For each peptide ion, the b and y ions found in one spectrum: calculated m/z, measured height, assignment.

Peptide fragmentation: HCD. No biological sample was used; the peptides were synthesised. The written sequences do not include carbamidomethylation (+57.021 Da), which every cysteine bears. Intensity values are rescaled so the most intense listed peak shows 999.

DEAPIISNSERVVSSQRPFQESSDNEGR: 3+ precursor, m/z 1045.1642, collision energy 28
m/z 175.119 I 185 ann y1
m/z 232.140 I 489 ann y2
m/z 245.077 I 235 ann b2
m/z 316.114 I 110 ann b3
m/z 361.183 I 82 ann y3
m/z 475.226 I 596 ann y4
m/z 526.251 I 86 ann b5
m/z 1039.504 I 999 ann y18^2+
m/z 1248.079 I 422 ann y22^2+
m/z 1265.539 I 154 ann y11
m/z 1330.133 I 181 ann b24^2+

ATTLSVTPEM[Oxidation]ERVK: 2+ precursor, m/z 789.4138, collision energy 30
m/z 147.113 I 27 ann y1
m/z 173.092 I 34 ann b2
m/z 246.181 I 19 ann y2
m/z 274.140 I 147 ann b3
m/z 387.224 I 90 ann b4
m/z 402.282 I 39 ann y3
m/z 452.731 I 28 ann y7^2+
m/z 474.256 I 106 ann b5
m/z 503.255 I 81 ann y8^2+
m/z 552.790 I 28 ann y9^2+
m/z 573.324 I 29 ann b6
m/z 596.306 I 144 ann y10^2+
m/z 652.848 I 146 ann y11^2+
m/z 674.372 I 86 ann b7
m/z 678.360 I 27 ann y5
m/z 703.371 I 210 ann y12^2+
m/z 904.456 I 999 ann y7
m/z 1005.503 I 968 ann y8
m/z 1104.572 I 372 ann y9
m/z 1191.604 I 645 ann y10
m/z 1304.688 I 95 ann y11

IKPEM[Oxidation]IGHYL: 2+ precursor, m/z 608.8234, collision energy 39
m/z 132.102 I 185 ann y1
m/z 242.186 I 506 ann b2
m/z 295.165 I 839 ann y2
m/z 339.239 I 76 ann b3
m/z 432.224 I 999 ann y3
m/z 488.234 I 566 ann y8^2+
m/z 489.246 I 800 ann y4
m/z 552.281 I 112 ann y9^2+
m/z 602.330 I 431 ann y5
m/z 749.365 I 357 ann y6
m/z 878.408 I 243 ann y7
m/z 975.460 I 808 ann y8

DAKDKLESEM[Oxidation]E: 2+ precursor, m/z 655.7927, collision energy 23
m/z 148.060 I 65 ann y1
m/z 187.071 I 71 ann b2
m/z 295.096 I 725 ann y2
m/z 315.166 I 77 ann b3
m/z 424.138 I 89 ann y3
m/z 430.193 I 191 ann b4
m/z 444.227 I 7 ann b8^2+
m/z 508.748 I 87 ann b9^2+
m/z 511.170 I 383 ann y4
m/z 558.288 I 170 ann b5
m/z 562.761 I 711 ann y9^2+
m/z 582.266 I 946 ann b10^2+
m/z 598.279 I 999 ann y10^2+
m/z 640.213 I 141 ann y5
m/z 671.372 I 200 ann b6
m/z 753.297 I 85 ann y6
m/z 800.415 I 320 ann b7
m/z 881.392 I 74 ann y7
m/z 887.447 I 64 ann b8
m/z 996.419 I 205 ann y8
m/z 1016.490 I 194 ann b9
m/z 1124.514 I 26 ann y9
m/z 1163.525 I 8 ann b10

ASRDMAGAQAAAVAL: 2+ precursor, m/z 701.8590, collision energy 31
m/z 132.102 I 75 ann y1
m/z 203.139 I 172 ann y2
m/z 302.207 I 38 ann y3
m/z 315.178 I 8 ann b3
m/z 373.245 I 5 ann y4
m/z 380.674 I 32 ann b8^2+
m/z 444.703 I 397 ann b9^2+
m/z 480.222 I 999 ann b10^2+
m/z 515.740 I 866 ann b11^2+
m/z 551.259 I 361 ann b12^2+
m/z 561.245 I 25 ann b5
m/z 600.793 I 41 ann b13^2+
m/z 632.282 I 51 ann b6
m/z 636.312 I 13 ann b14^2+
m/z 689.304 I 27 ann b7
m/z 760.341 I 79 ann b8
m/z 888.399 I 98 ann b9
m/z 959.436 I 87 ann b10
m/z 1030.474 I 113 ann b11
m/z 1101.511 I 350 ann b12
m/z 1200.579 I 80 ann b13
m/z 1271.616 I 16 ann b14

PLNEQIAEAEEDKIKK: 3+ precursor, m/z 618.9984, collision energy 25
m/z 147.113 I 203 ann y1
m/z 211.144 I 277 ann b2
m/z 258.697 I 62 ann y4^2+
m/z 275.208 I 62 ann y2
m/z 325.187 I 84 ann b3
m/z 454.230 I 70 ann b4
m/z 480.772 I 125 ann y8^2+
m/z 545.293 I 53 ann y9^2+
m/z 580.812 I 109 ann y10^2+
m/z 582.288 I 139 ann b5
m/z 637.354 I 59 ann y11^2+
m/z 695.372 I 90 ann b6
m/z 701.383 I 94 ann y12^2+
m/z 760.456 I 77 ann y6
m/z 765.904 I 146 ann y13^2+
m/z 766.409 I 170 ann b7
m/z 790.894 I 100 ann b14^2+
m/z 822.926 I 999 ann y14^2+
m/z 854.941 I 186 ann b15^2+
m/z 879.468 I 353 ann y15^2+
m/z 895.452 I 79 ann b8
m/z 960.536 I 99 ann y8
m/z 1089.579 I 64 ann y9
m/z 1160.616 I 47 ann y10

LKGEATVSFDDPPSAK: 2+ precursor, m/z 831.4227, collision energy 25
m/z 147.113 I 13 ann y1
m/z 218.150 I 11 ann y2
m/z 242.186 I 59 ann b2
m/z 299.208 I 7 ann b3
m/z 305.182 I 6 ann y3
m/z 402.235 I 19 ann y4
m/z 428.250 I 29 ann b4
m/z 499.287 I 999 ann y5
m/z 582.283 I 3 ann y11^2+
m/z 600.335 I 33 ann b6
m/z 614.314 I 58 ann y6
m/z 699.404 I 98 ann b7
m/z 710.833 I 6 ann y14^2+
m/z 722.851 I 3 ann b14^2+
m/z 729.341 I 20 ann y7
m/z 758.370 I 4 ann b15^2+
m/z 774.881 I 57 ann y15^2+
m/z 786.436 I 24 ann b8
m/z 876.410 I 31 ann y8
m/z 933.504 I 17 ann b9
m/z 963.442 I 125 ann y9
m/z 1048.531 I 51 ann b10
m/z 1062.510 I 48 ann y10
m/z 1163.558 I 658 ann y11
m/z 1234.595 I 55 ann y12
m/z 1260.611 I 7 ann b12
m/z 1363.638 I 12 ann y13
m/z 1420.659 I 121 ann y14
m/z 1444.695 I 4 ann b14
m/z 1515.733 I 10 ann b15

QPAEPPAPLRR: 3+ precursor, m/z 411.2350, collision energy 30
m/z 175.119 I 108 ann y1
m/z 271.182 I 68 ann y4^2+
m/z 306.701 I 27 ann y5^2+
m/z 355.227 I 221 ann y6^2+
m/z 403.753 I 999 ann y7^2+
m/z 444.304 I 5 ann y3
m/z 468.275 I 29 ann y8^2+
m/z 503.793 I 167 ann y9^2+
m/z 529.293 I 23 ann b10^2+
m/z 541.357 I 69 ann y4
m/z 552.320 I 19 ann y10^2+
m/z 612.394 I 27 ann y5
m/z 709.447 I 53 ann y6
m/z 806.500 I 11 ann y7

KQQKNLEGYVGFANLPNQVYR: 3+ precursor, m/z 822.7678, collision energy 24
m/z 175.119 I 38 ann y1
m/z 257.161 I 17 ann b2
m/z 338.182 I 75 ann y2
m/z 385.219 I 38 ann b3
m/z 388.706 I 159 ann y6^2+
m/z 435.246 I 15 ann b7^2+
m/z 437.251 I 37 ann y3
m/z 445.248 I 36 ann y7^2+
m/z 463.756 I 8 ann b8^2+
m/z 502.270 I 9 ann y8^2+
m/z 513.314 I 22 ann b4
m/z 537.788 I 20 ann y9^2+
m/z 545.288 I 84 ann b9^2+
m/z 565.309 I 20 ann y4
m/z 594.822 I 153 ann b10^2+
m/z 623.333 I 69 ann b11^2+
m/z 627.357 I 9 ann b5
m/z 639.833 I 14 ann y11^2+
m/z 679.352 I 45 ann y5
m/z 689.367 I 24 ann y12^2+
m/z 696.867 I 117 ann b12^2+
m/z 732.386 I 158 ann b13^2+
m/z 740.441 I 27 ann b6
m/z 776.405 I 999 ann y6
m/z 789.407 I 230 ann b14^2+
m/z 845.949 I 381 ann b15^2+
m/z 869.484 I 38 ann b7
m/z 889.489 I 115 ann y7
m/z 894.476 I 10 ann b16^2+
m/z 926.505 I 17 ann b8
m/z 1003.532 I 249 ann y8
m/z 1015.526 I 16 ann b18^2+
m/z 1065.061 I 17 ann b19^2+
m/z 1074.569 I 153 ann y9
m/z 1089.569 I 52 ann b9
m/z 1146.592 I 14 ann b20^2+
m/z 1169.601 I 16 ann y20^2+
m/z 1188.637 I 59 ann b10
m/z 1221.637 I 49 ann y10
m/z 1245.659 I 26 ann b11
m/z 1278.659 I 169 ann y11
m/z 1377.727 I 28 ann y12
m/z 1392.727 I 14 ann b12
m/z 1463.764 I 15 ann b13
m/z 1577.807 I 9 ann b14
m/z 1690.891 I 13 ann b15